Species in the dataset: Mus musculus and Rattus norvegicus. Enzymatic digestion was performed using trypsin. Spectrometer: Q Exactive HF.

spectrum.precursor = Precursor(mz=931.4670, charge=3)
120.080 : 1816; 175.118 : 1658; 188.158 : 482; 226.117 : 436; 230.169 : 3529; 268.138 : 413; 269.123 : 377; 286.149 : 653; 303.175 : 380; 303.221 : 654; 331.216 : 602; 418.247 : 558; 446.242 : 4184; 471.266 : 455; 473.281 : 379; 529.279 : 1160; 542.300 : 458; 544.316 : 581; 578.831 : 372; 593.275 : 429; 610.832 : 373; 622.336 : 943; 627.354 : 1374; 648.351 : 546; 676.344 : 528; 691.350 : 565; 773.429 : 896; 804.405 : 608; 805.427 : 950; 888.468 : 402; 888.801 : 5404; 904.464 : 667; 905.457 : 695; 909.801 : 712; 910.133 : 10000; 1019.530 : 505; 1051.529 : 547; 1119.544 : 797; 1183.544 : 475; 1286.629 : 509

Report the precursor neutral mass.
Evaluating 3 × (m/z − 1.00728) gives 2791.379 Da.

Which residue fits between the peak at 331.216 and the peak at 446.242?
Observed difference: 115.026. Matching residue: aspartate (D). Residue mass: 115.027.

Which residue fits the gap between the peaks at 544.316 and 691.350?
Observed difference: 147.034. Matching residue: methionine (M) with oxidation. Residue mass: 147.035.

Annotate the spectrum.
y1 175.12
y2 303.18
y4 473.28
y5 544.32
y6 691.35
y9²⁺ 610.83
y12²⁺ 805.43
b1 331.22
b2 446.24
b3 593.28
b8 1183.54
b14²⁺ 1051.53
y2-NH3 286.15
y6-CH4SO 627.35
y9-CH4SO²⁺ 578.83
y12-CH4SO²⁺ 773.43
b3-CH4SO 529.28
b4-CH4SO 676.34
b5-CH4SO 804.41
b6-CH4SO 905.46
b8-CH4SO 1119.54
a1 303.22
a2 418.25
precursor-CH4SO³⁺ 910.13
F immonium 120.08
cleaved tag 230.17

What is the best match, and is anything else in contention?
- [TMT6plex]-TDM[Oxidation]FQTVDLFEGK[TMT6plex]DM[Oxidation]AAVQR | very strong, 99%

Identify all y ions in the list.
y1, y2, y4, y5, y6, y9 and y12.

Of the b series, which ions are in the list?
b1, b2, b3, b8 and b14.

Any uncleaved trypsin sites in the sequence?
Yes; the enzyme missed 1, after K13.

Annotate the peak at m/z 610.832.
The m/z 610.832 peak is y9²⁺, meaning the last 9 residues (GKDMAAVQR), charge 2+.